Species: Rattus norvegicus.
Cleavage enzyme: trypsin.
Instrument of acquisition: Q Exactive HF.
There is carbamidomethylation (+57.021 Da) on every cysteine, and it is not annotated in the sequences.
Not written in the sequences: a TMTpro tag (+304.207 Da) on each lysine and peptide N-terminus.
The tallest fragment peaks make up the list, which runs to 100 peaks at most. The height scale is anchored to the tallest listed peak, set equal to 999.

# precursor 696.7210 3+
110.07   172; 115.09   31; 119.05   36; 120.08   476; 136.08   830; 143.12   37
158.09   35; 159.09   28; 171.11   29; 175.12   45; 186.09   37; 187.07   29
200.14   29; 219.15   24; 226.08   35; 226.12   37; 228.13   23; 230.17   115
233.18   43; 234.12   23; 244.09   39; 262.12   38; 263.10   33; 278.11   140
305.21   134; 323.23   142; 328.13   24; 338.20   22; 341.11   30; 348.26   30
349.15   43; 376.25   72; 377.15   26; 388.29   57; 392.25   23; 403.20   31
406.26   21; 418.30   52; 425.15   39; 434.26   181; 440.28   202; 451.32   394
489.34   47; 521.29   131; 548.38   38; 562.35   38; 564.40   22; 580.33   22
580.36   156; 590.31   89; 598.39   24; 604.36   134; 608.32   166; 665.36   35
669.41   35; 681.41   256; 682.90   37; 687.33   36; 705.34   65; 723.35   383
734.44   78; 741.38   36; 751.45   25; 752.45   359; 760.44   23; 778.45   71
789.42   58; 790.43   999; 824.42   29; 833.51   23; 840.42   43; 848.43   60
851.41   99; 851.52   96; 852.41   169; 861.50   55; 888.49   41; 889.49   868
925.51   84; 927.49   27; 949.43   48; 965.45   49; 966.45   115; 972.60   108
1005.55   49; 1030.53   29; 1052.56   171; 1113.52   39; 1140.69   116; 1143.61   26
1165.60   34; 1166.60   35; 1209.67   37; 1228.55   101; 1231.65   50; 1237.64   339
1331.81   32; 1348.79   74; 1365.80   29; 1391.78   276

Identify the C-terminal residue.
Lysine, K.

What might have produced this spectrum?
1. ALDADVYNAVATEK (0.99)

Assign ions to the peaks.
y1 451.32, y2 580.36, y3 681.41, y4 752.45, y5 851.52, b1 376.25, b2 489.34, b3 604.36, b5 790.43, b6 889.49, b7 1052.56, b8 1166.60, b9 1237.64, y2-H2O 562.35, y4-H2O 734.44, y5-H2O 833.51, a1 348.26, a6 861.50, int AV-CO 143.12, int NA-CO 158.09, int AV 171.11, int NA 186.09, int DA 187.07, int YN 278.11, int YNA 349.15, immonium Y 136.08, cleaved tag 305.21

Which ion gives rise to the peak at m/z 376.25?
The peak at m/z 376.25 belongs to b1, i.e. the first residue (A), charge 1+.

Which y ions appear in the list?
y1, y2, y3, y4 and y5.